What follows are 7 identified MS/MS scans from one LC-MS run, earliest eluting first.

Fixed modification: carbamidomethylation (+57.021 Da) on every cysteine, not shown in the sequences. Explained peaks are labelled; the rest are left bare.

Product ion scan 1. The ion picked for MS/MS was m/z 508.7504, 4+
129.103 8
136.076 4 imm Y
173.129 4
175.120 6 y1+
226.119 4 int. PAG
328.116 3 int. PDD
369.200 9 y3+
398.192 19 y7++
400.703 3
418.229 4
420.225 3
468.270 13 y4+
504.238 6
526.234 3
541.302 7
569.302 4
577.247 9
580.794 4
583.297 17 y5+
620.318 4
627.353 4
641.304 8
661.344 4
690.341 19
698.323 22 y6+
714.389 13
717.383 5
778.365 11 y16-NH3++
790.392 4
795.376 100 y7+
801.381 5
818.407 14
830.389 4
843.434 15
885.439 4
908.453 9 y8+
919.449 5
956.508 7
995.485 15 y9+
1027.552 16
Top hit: YKPAGGSSSTTSLPDDVGHR
Certainty: 0.90
Lower-ranked matches: -
Bonds covered: 8 of 19 | Protein's organism: Toxoplasma gondii | Order not fixed by the main ion series: Y1-T11, G18-H19

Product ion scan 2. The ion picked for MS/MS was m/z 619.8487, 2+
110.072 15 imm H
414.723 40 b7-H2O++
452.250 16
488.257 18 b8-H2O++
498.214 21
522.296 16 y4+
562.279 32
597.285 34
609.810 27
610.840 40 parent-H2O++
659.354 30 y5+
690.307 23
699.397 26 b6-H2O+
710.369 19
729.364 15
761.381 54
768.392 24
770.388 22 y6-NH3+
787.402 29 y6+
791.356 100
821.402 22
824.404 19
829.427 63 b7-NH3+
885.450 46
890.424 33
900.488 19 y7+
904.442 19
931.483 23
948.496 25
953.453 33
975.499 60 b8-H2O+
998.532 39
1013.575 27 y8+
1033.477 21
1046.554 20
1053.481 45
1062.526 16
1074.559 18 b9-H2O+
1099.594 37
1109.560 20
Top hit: QPLLQHEFVK
Certainty: 0.99
Lower-ranked matches: -
Bonds covered: 5 of 9 | Protein's organism: Toxoplasma gondii | Order not fixed by the main ion series: Q1-P2, E7-K10

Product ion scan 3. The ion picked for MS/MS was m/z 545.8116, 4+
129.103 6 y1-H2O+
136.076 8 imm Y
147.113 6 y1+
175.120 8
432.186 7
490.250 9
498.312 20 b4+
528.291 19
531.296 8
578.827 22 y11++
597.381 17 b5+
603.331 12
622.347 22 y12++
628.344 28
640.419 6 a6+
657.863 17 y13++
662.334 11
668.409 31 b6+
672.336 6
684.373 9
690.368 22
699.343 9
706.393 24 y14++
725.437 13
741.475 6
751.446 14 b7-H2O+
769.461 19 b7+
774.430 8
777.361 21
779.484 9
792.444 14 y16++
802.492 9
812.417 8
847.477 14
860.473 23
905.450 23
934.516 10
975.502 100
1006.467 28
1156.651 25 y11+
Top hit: LRLDVATPASPASRPGAPLYK
Certainty: 0.90
Lower-ranked matches: -
Bonds covered: 8 of 20 | Protein's organism: Toxoplasma gondii | Order not fixed by the main ion series: L1-D4, P11-Y20

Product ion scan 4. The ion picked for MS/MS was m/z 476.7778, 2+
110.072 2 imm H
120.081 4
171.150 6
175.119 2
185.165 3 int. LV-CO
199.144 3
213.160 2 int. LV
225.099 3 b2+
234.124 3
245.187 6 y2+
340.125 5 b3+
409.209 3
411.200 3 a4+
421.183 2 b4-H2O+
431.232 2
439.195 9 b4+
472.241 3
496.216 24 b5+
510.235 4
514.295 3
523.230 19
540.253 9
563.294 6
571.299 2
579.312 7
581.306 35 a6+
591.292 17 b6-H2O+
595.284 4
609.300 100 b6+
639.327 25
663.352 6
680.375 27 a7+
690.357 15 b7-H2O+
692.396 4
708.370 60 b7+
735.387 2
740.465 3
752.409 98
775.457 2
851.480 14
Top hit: HSDVGLVLL
Certainty: 0.99
Lower-ranked matches: -
Bonds covered: 6 of 8 | Protein's organism: Toxoplasma gondii | Order not fixed by the main ion series: H1-S2

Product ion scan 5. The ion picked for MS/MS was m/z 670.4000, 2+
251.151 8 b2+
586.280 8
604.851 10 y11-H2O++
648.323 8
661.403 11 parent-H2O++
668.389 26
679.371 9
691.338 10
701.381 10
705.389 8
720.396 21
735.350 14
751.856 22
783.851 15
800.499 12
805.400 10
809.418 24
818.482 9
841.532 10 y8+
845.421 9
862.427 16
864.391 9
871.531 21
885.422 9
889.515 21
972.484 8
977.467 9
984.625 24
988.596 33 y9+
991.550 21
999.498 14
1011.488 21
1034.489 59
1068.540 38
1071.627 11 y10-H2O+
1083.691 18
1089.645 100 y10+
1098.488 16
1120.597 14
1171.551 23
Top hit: IHTFANLALLAR
Certainty: 0.90
Lower-ranked matches: -
Bonds covered: 3 of 11 | Protein's organism: Toxoplasma gondii | Order not fixed by the main ion series: I1-H2, A5-R12
Another precursor seems to contribute: QQVLALQSALLR, charge 2, m/z 670.41; its peaks: y7+ at 800.50, y8+ at 871.53, y9+ at 984.63, y10+ at 1083.69

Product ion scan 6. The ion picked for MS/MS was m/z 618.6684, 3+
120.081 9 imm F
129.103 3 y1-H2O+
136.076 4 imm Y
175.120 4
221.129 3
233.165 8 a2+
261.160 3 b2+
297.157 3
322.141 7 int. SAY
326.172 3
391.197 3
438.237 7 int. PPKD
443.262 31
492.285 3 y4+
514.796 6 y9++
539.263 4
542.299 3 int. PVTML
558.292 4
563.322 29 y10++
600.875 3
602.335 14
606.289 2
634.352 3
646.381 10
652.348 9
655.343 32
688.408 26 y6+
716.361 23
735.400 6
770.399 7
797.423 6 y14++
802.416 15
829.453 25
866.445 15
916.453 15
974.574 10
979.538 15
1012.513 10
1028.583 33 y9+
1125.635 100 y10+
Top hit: IFSAYFPPKDPVTMLK
Certainty: 0.90
Lower-ranked matches: -
Bonds covered: 5 of 15 | Protein's organism: Toxoplasma gondii | Order not fixed by the main ion series: I1-F2, S3-F6, P8-D10, P11-V12, T13-K16

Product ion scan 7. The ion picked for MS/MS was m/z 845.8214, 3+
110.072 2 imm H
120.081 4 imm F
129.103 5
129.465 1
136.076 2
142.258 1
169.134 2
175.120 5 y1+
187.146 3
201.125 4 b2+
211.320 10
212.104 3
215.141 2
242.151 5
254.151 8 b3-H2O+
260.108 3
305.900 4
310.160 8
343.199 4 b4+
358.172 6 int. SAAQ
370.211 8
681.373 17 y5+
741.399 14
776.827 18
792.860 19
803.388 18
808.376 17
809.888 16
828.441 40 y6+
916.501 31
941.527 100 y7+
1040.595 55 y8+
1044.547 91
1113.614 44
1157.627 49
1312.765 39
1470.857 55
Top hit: LSAAQLQQLLSASALVLFQHIQR
Certainty: 0.90
Lower-ranked matches: -
Bonds covered: 7 of 22 | Protein's organism: Toxoplasma gondii | Order not fixed by the main ion series: L1-S2, Q5-L15, Q19-Q22

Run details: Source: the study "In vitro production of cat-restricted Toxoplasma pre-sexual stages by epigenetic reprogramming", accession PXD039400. Species listed for the study: Homo sapiens and Toxoplasma gondii RH. Sample details: strain: RH AP2XII-1 mAID / AP2XI-2 mAID; material: infected human foreskin fibroblast cells; genotype: AP2XII-1 and AP2XI-2 conditional double knockdown (auxin-inducible degron); treatment: indole-3-acetic acid (AP2 depletion); time: 48 h; medium: DMEM with 10% fetal bovine serum. Protein cleavage by trypsin. Acquisition was done on Q Exactive HF.